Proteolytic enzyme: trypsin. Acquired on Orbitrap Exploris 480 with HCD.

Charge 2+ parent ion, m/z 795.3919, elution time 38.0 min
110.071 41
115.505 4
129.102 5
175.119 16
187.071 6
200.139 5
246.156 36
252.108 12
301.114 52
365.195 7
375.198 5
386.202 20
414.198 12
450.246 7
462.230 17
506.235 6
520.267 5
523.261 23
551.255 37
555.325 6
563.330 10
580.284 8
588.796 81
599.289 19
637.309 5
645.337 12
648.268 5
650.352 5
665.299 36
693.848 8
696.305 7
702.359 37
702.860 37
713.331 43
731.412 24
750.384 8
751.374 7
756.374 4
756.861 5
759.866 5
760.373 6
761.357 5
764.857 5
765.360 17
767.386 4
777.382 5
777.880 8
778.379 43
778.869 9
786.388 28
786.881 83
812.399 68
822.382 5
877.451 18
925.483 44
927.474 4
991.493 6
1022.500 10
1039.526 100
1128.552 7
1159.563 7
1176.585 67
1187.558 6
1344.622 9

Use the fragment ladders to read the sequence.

Precursor (2+) at m/z 795.3919: neutral mass 1588.769 Da.

y series read C-terminus first; origin at water plus a proton (19.018):
y1 175.119: +156.101 = R
y2 246.156: +71.037 = A
y3 375.198: +129.042 = E
y4 462.230: +87.032 = S
y5 599.289: +137.059 = H
y6 713.331: +114.042 = N
y7 812.399: +99.068 = V
y8 925.483: +113.084 = L/I
y9 1039.526: +114.043 = N
y10 1176.585: +137.059 = H
What remains between the final y ion and the whole peptide (MH+)? 413.19 = a gap that this step does not resolve

b-ion ladder, read starting at the N-terminus, from a single proton (1.007):
b? 187.071: +186.064 = a gap, perhaps W, or A + D, or E + G
b? 301.114: +114.043 = N
b? 414.198: +113.084 = L/I
b? 551.255: +137.057 = H
b? 665.299: +114.044 = N
b? 778.379: +113.080 = L/I
b? 877.451: +99.072 = V
b? 991.493: +114.042 = N
b? 1128.552: +137.059 = H
b? 1344.622: +216.070 = a gap, perhaps D + T, or E + S
Remainder from the last b ion to MH+ minus water: 227.14 = a gap, perhaps A + R, or K + V, or L/I + N, or Q + V

The steps fix [gap 186.064]NLHNLVNHSEAR, where a mass stands for residues that they leave open. L = Leu or Ile.

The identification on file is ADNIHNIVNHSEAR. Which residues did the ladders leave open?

- AD: calculated 186.064, observed 186.064
Peptide mass: 1588.771 Da (calculated).

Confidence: 99%
Fragment matches: 175.119 [y1], 246.156 [y2], 375.198 [y3], 462.230 [y4], 599.289 [y5], 713.331 [y6], 812.399 [y7], 925.483 [y8], 1039.526 [y9], 520.267 [y9^2], 1176.585 [y10], 588.796 [y10^2], 645.337 [y11^2], 702.359 [y12^2], 759.866 [y13^2], 187.071 [b2], 301.114 [b3], 414.198 [b4], 551.255 [b5], 665.299 [b6], 778.379 [b7], 877.451 [b8], 991.493 [b9], 1128.552 [b10], 1344.622 [b12], 696.305 [y6-17], 1022.500 [y9-17], 1159.563 [y10-17], 580.284 [y10-17^2], 693.848 [y12-17^2], 648.268 [b6-17], 760.373 [b7-18], 761.357 [b7-17], 386.202 [a4], 523.261 [a5], 637.309 [a6], 750.384 [a7], 786.388 [prec-18^2], 786.881 [prec-17^2], 252.108 [int HN], 365.195 [int NIH], 110.071 [imm. H], 702.860 [y12^2+i]